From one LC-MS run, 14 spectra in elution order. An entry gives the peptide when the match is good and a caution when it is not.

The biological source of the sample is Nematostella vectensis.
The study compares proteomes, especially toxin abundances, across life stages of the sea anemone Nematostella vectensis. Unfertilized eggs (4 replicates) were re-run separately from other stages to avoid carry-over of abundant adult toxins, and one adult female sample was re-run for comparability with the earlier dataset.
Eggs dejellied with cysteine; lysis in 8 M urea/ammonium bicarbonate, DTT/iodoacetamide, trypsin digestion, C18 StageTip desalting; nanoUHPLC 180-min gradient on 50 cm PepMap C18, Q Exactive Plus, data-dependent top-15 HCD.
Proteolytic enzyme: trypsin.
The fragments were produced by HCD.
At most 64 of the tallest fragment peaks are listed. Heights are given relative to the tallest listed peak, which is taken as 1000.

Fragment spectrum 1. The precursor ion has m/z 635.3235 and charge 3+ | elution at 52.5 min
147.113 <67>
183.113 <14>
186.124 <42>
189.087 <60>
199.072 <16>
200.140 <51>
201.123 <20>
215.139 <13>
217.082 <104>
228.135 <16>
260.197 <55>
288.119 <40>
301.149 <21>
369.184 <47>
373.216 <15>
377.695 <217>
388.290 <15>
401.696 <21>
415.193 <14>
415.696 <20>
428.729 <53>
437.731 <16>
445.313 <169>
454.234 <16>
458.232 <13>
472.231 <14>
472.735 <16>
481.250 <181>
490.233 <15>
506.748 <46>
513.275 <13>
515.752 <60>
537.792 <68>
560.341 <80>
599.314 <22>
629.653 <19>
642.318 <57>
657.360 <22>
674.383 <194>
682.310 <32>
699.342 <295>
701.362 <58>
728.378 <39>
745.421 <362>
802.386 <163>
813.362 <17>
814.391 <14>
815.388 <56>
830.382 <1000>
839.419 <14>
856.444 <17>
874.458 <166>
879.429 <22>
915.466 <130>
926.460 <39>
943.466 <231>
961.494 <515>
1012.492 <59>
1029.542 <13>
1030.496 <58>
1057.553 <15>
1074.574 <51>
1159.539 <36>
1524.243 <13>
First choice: unassigned
Precursor neutral mass: 1902.949 Da

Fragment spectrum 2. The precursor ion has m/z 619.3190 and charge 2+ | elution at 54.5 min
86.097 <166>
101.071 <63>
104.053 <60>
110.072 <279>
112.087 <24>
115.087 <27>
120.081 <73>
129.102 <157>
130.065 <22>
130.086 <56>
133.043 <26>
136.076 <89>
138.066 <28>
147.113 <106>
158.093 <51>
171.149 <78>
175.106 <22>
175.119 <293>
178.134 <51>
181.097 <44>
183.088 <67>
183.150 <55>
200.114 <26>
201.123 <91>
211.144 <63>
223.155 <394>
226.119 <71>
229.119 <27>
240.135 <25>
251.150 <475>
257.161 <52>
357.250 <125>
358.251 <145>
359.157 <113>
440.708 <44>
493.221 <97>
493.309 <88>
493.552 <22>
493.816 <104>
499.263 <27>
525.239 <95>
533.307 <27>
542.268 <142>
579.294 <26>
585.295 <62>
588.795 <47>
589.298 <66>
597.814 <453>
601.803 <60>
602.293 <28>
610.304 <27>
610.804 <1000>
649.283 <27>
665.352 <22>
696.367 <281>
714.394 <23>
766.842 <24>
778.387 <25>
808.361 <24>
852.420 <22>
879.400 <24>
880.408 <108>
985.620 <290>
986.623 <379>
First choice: [Carbamyl]-RLNDYGTTVR [40%] or other [60%]
Precursor neutral mass: 1236.623 Da
Marked peaks:
ion	m/z
L/I immonium	86.097
R-NH3 immonium	112.087
Y immonium	136.076
y1-NH3	158.093
y1	175.119
b1	200.114
y2-NH3	257.161
b4-NH3	525.239
y5	533.307
b4	542.268
prec-NH3(2+)	610.804
y6	696.367

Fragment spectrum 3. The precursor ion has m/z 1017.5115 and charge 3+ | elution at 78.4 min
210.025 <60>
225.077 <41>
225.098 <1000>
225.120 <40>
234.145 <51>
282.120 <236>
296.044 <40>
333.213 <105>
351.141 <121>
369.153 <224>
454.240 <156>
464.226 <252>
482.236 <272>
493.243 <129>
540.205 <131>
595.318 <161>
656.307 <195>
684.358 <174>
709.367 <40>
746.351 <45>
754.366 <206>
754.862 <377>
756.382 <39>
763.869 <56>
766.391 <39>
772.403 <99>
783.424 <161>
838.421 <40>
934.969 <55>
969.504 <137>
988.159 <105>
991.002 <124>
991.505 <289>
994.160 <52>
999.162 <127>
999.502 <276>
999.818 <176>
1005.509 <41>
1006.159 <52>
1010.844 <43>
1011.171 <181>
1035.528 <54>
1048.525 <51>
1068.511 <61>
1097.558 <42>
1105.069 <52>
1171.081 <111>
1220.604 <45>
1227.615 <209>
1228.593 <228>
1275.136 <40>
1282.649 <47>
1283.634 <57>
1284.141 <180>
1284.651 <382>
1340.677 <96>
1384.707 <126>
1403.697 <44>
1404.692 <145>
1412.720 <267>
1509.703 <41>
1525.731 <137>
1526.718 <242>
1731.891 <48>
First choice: SHGSIINMIDIHAERPLANHSVYC[Carbamidomethyl]VSK selected as M+2 [99%]
Share of listed intensity explained: 58%
Protein's organism: Nematostella vectensis
Precursor neutral mass: 3049.513 Da (M+2 peak)
Marked peaks:
ion	m/z
b2	225.098
y2	234.145
b3	282.120
y3	333.213
b4-H2O	351.141
b4	369.153
a5	454.240
b5-H2O	464.226
b5	482.236
y4	493.243
b6	595.318
y5	656.307
b7	709.367
b18-H2O(2+)	969.504
y17(2+)	991.002
y17(2+) M+1	991.505
prec-H2O(3+)	1010.844
prec-NH3(3+)	1011.171
b19(2+)	1035.528
y18(2+)	1048.525
b10	1068.511
y19(2+)	1105.069
y21(2+)	1227.615
y22-H2O(2+)	1275.136
y22(2+)	1284.141
y22(2+) M+1	1284.651
y23(2+)	1340.677
y25-H2O(2+)	1403.697
y25(2+)	1412.720

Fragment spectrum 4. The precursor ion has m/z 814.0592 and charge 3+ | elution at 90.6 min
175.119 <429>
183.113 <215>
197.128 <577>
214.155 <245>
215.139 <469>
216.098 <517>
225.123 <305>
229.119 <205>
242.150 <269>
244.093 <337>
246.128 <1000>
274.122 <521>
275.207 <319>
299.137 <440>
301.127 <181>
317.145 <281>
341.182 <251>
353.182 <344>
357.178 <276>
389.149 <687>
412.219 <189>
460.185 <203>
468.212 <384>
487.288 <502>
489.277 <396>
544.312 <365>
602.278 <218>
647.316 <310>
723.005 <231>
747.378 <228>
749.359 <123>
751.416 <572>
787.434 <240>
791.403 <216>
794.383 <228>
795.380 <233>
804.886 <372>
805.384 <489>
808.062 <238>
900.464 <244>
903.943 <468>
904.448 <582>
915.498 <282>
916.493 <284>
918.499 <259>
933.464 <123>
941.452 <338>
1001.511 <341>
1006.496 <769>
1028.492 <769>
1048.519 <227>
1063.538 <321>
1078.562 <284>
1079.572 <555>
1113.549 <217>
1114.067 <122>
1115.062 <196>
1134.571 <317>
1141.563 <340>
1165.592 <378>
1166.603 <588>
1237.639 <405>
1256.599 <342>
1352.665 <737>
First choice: QLFEDPESPYVTDASTELNKR selected as M+1 [85%] or other [15%]
Share of listed intensity explained: 13%
Protein's organism: Nematostella vectensis
Precursor neutral mass: 2439.156 Da (M+1 peak)
Marked peaks:
ion	m/z
y1	175.119
a2	214.155
b2-NH3	225.123
b2	242.150
y13(2+)	747.378
y16(2+)	903.943
y16(2+) M+1	904.448
y8	918.499
y10	1134.571

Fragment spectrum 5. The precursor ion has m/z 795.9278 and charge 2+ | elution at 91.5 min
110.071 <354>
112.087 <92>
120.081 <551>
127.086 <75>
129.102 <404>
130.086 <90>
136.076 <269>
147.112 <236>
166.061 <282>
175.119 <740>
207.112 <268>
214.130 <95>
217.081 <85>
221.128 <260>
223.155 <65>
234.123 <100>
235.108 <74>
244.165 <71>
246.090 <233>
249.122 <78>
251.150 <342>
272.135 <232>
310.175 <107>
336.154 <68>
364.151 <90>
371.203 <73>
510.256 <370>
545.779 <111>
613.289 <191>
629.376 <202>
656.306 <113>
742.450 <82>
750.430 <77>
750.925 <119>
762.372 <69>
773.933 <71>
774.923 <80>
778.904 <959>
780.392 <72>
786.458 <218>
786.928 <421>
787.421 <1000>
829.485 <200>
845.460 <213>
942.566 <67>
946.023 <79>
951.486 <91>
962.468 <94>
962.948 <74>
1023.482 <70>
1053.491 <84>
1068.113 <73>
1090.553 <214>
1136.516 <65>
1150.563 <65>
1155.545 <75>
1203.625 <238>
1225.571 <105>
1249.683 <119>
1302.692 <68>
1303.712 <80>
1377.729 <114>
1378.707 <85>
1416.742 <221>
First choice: [Carbamidomethyl]-RQC[Carbamidomethyl]FLSLGALVNR [75%] or other [25%]
Precursor neutral mass: 1589.841 Da
Marked peaks:
ion	m/z
R-NH3 immonium	112.087
F immonium	120.081
y1	175.119
b1	214.130
y2-NH3	272.135
y3-NH3	371.203
b8(2+)	510.256
b9(2+)	545.779
y6	629.376
y7	742.450
b5	762.372
prec-H2O(2+)	786.928
prec-NH3(2+)	787.421
y8	829.485
y9	942.566
b9	1090.553
b10	1203.625
y11	1249.683
b11	1302.692
y12	1377.729
b12	1416.742

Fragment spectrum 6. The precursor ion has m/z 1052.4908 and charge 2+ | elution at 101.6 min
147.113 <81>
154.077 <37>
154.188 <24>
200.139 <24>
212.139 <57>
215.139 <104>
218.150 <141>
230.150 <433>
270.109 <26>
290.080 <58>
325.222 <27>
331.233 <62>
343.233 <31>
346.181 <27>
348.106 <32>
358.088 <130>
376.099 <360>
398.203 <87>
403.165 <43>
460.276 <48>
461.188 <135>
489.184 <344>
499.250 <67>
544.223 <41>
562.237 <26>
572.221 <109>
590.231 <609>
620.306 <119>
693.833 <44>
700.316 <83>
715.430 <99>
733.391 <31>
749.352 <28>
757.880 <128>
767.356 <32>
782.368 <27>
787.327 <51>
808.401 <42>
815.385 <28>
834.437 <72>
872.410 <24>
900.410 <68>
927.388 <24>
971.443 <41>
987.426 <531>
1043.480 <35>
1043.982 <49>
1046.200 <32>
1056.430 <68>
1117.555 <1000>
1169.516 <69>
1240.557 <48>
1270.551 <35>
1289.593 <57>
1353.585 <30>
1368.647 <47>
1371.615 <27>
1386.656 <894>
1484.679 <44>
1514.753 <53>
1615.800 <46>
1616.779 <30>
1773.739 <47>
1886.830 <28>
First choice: C[Pyro-carbamidomethyl]TMLTKPGDPGETIC[Carbamidomethyl]EIAK [70%] or other [30%]
Precursor neutral mass: 2102.967 Da
Marked peaks:
ion	m/z
y1	147.113
y2-H2O	200.139
internal-TK-H2O	212.139
internal-LT	215.139
y2	218.150
internal-TK	230.150
internal-PGD	270.109
internal-C[Carbamidomethyl]E	290.080
internal-LTK-H2O	325.222
y3	331.233
internal-LTK	343.233
internal-TML	346.181
a3	348.106
b3-H2O	358.088
b3	376.099
internal-KPGD	398.203
internal-IC[Carbamidomethyl]E	403.165
y4	460.276
a4	461.188
b4	489.184
a5	562.237
b5-H2O	572.221
b5	590.231
y5	620.306
y13(2+)	693.833
b6-H2O	700.316
y6	733.391
y14(2+)	757.880
y15(2+)	808.401
b7	815.385
y7	834.437
b9	987.426
prec-H2O(2+)	1043.480
prec-NH3(2+)	1043.982
y10	1117.555
b12	1270.551
y12	1289.593
b13-H2O	1353.585
y13-H2O	1368.647
y13	1386.656
b14	1484.679
y14	1514.753
y15	1615.800
b16	1773.739
b17	1886.830

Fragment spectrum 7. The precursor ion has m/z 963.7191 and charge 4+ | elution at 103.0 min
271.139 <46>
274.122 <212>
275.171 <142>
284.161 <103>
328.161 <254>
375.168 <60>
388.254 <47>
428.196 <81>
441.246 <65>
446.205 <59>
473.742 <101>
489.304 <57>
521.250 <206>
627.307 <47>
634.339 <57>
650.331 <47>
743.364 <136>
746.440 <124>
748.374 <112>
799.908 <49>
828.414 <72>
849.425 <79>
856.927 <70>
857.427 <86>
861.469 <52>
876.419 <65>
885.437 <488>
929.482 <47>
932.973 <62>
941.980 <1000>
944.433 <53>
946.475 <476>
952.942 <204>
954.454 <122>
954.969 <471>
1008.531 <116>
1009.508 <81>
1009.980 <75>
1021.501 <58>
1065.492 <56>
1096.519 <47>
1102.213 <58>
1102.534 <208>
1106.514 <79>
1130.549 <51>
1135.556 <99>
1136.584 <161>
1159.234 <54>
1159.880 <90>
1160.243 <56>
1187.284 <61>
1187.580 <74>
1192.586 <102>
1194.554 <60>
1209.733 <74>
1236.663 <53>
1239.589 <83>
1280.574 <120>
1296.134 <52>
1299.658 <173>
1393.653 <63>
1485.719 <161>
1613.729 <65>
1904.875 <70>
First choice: LC[Carbamidomethyl]TAVNELDNKLGFQQLPGHGYLSSC[Carbamidomethyl]PTNLGTGMR selected as M+3 [70%] or LC[Carbamidomethyl]TAVN[Deamidated]ELDNKLGFQQLPGHGYLSSC[Carbamidomethyl]PTNLGTGMR selected as M+2 [10%] or LC[Carbamidomethyl]TAVNELDN[Deamidated]KLGFQQLPGHGYLSSC[Carbamidomethyl]PTNLGTGMR selected as M+2 [5%]
Precursor neutral mass: 3850.847 Da (M+3 peak)
Marked peaks for the leading candidate:
ion	m/z
b2	274.122
b3	375.168
b4-H2O	428.196
b4	446.205
y9(2+)	473.742
y5	521.250
y6	634.339
y7	748.374
y8	849.425
y18-NH3(2+)	944.433
y9	946.475
y18(2+)	952.942
y30(3+)	1102.213
y10	1106.514
y33(3+)	1192.586
y23(2+)	1239.589
y12	1280.574
y24(2+)	1296.134
y13	1393.653
y15	1613.729
y18	1904.875

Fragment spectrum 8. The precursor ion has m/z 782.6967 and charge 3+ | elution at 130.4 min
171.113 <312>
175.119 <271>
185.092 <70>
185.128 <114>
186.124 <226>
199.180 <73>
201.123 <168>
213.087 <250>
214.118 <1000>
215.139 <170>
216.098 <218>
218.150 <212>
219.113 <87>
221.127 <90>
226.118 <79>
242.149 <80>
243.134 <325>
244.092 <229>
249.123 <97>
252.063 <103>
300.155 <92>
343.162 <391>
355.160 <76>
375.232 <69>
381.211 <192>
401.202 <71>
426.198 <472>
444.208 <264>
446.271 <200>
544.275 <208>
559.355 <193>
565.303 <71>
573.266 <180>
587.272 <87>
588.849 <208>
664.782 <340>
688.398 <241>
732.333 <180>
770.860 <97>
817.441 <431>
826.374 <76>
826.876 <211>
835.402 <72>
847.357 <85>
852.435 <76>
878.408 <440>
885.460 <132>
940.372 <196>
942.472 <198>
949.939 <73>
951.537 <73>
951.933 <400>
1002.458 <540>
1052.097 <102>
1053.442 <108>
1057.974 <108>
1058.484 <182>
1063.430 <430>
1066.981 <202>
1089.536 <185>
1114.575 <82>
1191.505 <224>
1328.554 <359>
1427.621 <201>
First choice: [Carbamyl]-GLETFSQIVHQSEDGMYYAK [85%] or other [15%]
Share of listed intensity explained: 63%
Protein's organism: Nematostella vectensis
Precursor neutral mass: 2345.068 Da
Marked peaks:
ion	m/z
a2	186.124
y2-NH3	201.123
b2	214.118
internal-LE-CO	215.139
internal-SQ	216.098
y2	218.150
internal-TF-CO	221.127
internal-QI	242.149
internal-LE	243.134
internal-TF	249.123
b3	343.162
y3	381.211
b4-H2O	426.198
b4	444.208
y4	544.275
b5-H2O	573.266
y11(2+)	664.782
y6	732.333
y13(2+)	770.860
y14-NH3(2+)	826.374
y7	847.357
y15(2+)	878.408
y16(2+)	951.933
y17(2+)	1002.458
y18-H2O(2+)	1057.974
y18-NH3(2+)	1058.484
y9	1063.430
y18(2+)	1066.981
y10	1191.505
y11	1328.554
y12	1427.621

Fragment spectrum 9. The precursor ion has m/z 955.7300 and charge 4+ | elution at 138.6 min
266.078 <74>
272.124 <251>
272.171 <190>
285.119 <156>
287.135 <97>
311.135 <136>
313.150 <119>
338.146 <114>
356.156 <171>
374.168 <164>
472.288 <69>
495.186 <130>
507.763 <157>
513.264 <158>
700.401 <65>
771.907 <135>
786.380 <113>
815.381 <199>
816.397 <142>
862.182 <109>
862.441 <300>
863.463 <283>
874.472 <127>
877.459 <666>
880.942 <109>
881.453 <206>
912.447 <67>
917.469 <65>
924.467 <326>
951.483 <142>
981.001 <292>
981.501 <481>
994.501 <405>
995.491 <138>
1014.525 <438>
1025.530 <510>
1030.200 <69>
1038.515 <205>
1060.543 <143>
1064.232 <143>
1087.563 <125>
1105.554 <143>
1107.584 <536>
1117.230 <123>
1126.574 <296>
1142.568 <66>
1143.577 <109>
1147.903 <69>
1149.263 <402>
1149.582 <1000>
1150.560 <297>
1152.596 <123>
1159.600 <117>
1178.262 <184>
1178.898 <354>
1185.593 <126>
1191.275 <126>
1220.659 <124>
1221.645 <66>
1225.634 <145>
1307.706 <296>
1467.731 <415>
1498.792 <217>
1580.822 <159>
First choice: GSAASPC[Carbamidomethyl]TGTSAIKDLQNVISSMSTNLIHPTPLYMR selected as M+1 [90%]
Share of listed intensity explained: 29%
Protein's organism: Nematostella vectensis
Precursor neutral mass: 3818.891 Da (M+1 peak)
Marked peaks:
ion	m/z
b4	287.135
b5-H2O	356.156
b5	374.168
y8(2+)	507.763
y13(2+)	771.907
y7	877.459
y15(2+)	880.942
y16(2+)	924.467
y17(2+)	981.001
b29(3+)	981.501
y8	1014.525
y19(2+)	1087.563
y20-H2O(2+)	1142.568
y31(3+)	1149.263
y32(3+)	1178.262
y34(3+)	1225.634

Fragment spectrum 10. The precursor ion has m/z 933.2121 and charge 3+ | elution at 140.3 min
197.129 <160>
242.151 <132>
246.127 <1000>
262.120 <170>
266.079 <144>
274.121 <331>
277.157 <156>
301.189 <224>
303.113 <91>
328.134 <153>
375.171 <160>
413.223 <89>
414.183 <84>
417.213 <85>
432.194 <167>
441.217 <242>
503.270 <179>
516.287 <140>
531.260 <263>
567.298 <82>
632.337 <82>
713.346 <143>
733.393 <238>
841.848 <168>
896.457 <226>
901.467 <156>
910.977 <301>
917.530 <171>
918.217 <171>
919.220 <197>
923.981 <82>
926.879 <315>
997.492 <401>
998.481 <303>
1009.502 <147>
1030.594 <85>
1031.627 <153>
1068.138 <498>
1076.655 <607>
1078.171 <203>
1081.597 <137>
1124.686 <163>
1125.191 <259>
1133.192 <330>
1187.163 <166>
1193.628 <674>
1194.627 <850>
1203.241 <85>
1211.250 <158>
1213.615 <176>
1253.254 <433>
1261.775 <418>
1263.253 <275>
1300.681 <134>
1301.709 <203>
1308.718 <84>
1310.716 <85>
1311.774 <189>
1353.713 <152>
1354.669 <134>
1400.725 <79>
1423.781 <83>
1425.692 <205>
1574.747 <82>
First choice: C[Carbamidomethyl]ITGVLPTLAALRLREVPVLSTLFR selected as M+2 [85%] or other [15%]
Share of listed intensity explained: 38%
Protein's organism: Nematostella vectensis
Precursor neutral mass: 2796.614 Da (M+2 peak)
Marked peaks:
ion	m/z
a2	246.127
b2	274.121
b3	375.171
b4-H2O	414.183
b4	432.194
b5	531.260
prec-NH3(3+)	926.879
b19(2+)	1030.594
y9	1031.627
y19-NH3(2+)	1068.138
y19(2+)	1076.655
y20-NH3(2+)	1124.686
y20-NH3(2+) M+1	1125.191
y20(2+)	1133.192
y22(2+)	1211.250
y23-NH3(2+)	1253.254
y23(2+)	1261.775

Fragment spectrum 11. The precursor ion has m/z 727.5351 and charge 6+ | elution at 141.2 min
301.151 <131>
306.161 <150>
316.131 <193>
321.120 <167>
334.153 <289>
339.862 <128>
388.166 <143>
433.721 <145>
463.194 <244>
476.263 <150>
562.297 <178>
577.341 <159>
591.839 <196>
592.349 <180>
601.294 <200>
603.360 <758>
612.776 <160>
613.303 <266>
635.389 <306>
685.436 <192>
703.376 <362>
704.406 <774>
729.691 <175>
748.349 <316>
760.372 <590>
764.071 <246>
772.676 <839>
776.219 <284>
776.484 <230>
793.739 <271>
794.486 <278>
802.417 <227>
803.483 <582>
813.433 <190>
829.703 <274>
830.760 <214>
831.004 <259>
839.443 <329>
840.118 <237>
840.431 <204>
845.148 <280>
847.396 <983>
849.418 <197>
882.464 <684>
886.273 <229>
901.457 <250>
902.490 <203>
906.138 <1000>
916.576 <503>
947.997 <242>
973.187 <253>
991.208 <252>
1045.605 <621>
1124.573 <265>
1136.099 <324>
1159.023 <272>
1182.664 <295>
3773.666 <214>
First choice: DGIFWEFYQQGASIAELNGNDDRHTVVLHELVTPIFAR selected as M+2 [45%] or DGIFWEFYQQGASIAELN[Deamidated]GNDDRHTVVLHELVTPIFAR selected as M+1 [10%] or other [45%]
Precursor neutral mass: 4359.167 Da (M+2 peak)
Marked peaks for the leading candidate:
ion	m/z
internal-FWE	463.194
y10(2+)	591.839
y5	603.360
y6	704.406
y7	803.483
y22(3+)	839.443
y23(3+)	882.464
y24(3+)	906.138
y8	916.576
y9	1045.605
y20-H2O(2+)	1136.099
y10	1182.664

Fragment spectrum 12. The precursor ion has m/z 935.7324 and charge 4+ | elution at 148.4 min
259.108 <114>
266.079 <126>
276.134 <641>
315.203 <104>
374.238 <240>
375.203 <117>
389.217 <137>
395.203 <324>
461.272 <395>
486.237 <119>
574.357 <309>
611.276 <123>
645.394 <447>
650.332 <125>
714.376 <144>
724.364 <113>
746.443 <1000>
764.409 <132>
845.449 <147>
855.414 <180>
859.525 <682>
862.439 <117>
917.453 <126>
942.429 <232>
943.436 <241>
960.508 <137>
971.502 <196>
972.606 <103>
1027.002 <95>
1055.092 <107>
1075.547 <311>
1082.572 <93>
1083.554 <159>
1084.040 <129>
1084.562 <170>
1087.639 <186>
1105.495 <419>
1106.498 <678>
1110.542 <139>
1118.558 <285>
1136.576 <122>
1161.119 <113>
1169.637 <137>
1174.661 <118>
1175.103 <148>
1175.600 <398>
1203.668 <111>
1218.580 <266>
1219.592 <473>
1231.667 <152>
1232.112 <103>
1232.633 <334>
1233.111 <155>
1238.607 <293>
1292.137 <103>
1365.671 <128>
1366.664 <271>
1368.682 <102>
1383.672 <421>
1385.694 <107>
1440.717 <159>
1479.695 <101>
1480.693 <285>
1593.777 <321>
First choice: KSQIQEFVDYYGTAGVQHIALN[Deamidated]TSDIITAISNLK selected as M+1 [80%] or KSQIQEFVDYYGTAGVQHIALNTSDIITAISNLK selected as M+2 [5%] or other [15%]
Protein's organism: Nematostella vectensis
Precursor neutral mass: 3738.900 Da (M+1 peak)
Marked peaks for the leading candidate:
ion	m/z
y3	374.238
y4	461.272
y5	574.357
y6	645.394
b6	714.376
y7	746.443
y8	859.525
b8	960.508
y9	972.606
y20(2+)	1055.092
b9	1075.547
y10	1087.639
b20(2+)	1118.558
y23-NH3(2+)	1161.119
y23(2+)	1169.637
y11	1174.661
b21(2+)	1175.103
b21(2+) M+1	1175.600
b22(2+)	1232.633
b10	1238.607
b11-H2O	1383.672
b26(2+)	1440.717

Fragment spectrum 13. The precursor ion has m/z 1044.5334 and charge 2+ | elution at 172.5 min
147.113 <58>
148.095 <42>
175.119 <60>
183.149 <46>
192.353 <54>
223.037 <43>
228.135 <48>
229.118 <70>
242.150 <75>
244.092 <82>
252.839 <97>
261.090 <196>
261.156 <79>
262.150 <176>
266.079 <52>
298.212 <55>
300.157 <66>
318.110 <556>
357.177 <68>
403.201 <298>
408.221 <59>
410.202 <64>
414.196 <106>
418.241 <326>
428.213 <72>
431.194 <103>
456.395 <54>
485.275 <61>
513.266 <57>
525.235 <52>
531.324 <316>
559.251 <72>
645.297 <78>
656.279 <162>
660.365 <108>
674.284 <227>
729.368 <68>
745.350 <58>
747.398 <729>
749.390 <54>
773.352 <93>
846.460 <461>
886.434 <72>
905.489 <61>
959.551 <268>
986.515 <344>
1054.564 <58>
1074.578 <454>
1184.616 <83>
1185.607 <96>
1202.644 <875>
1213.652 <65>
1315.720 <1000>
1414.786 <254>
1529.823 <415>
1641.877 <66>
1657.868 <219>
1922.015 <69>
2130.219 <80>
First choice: MEGLQDVIQDIVSEIK[Formyl]SR [90%]
Share of listed intensity explained: 82%
Protein's organism: Nematostella vectensis
Precursor neutral mass: 2087.052 Da
Marked peaks:
ion	m/z
y1	175.119
internal-DI	229.118
internal-LQ	242.150
internal-QD	244.092
b2	261.090
y2	262.150
internal-EGL	300.157
b3	318.110
internal-LQD	357.177
a4	403.201
internal-GLQD	414.196
y3	418.241
internal-EGLQ	428.213
b4	431.194
y4	531.324
b5	559.251
b6-H2O	656.279
y5	660.365
b6	674.284
a7	745.350
y6	747.398
b7	773.352
y7	846.460
b8	886.434
y16-H2O(2+)	905.489
y8	959.551
y9	1074.578
y10-H2O	1184.616
y10-NH3	1185.607
y10	1202.644
y11	1315.720
y12	1414.786
y13	1529.823
y14	1657.868

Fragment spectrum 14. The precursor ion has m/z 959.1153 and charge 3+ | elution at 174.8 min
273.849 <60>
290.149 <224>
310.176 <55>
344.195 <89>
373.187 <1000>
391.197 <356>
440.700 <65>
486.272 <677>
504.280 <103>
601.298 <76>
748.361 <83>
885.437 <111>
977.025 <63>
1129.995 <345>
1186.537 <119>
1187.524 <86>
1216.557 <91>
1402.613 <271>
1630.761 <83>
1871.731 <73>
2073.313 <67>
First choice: [Carbamyl]-VFTLLGDGEAAEGAVWEAMHFAGYYK [40%] or other [60%]
Precursor neutral mass: 2874.324 Da
Marked peaks:
ion	m/z
b2	290.149
y2	310.176
b3-H2O	373.187
b3	391.197
b4-H2O	486.272
b4	504.280
y5	601.298
y6	748.361
y21(2+)	1129.995
y22(2+)	1186.537
y10	1216.557
y11	1402.613